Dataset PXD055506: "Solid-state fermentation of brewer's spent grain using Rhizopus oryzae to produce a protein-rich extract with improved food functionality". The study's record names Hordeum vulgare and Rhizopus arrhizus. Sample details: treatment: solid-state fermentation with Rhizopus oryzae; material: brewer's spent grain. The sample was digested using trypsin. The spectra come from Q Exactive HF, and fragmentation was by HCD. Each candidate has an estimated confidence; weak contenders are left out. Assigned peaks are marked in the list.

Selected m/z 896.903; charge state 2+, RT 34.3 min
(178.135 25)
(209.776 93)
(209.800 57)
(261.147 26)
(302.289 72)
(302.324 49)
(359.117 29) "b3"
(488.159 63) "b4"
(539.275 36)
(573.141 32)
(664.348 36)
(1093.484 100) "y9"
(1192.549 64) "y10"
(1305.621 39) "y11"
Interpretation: DDQEIVGEQDVNFER
Conf.: 90%
Modifications: none | Molecular formula: C74H113N21O31 | Share of listed intensity explained: 41% | Backbone bonds with an ion: 4 of 14 | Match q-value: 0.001 | Species: Rhizopus oryzae | Precursor neutral mass: 1791.791 Da | Residues the ladder does not order: D1-Q3, G7-R15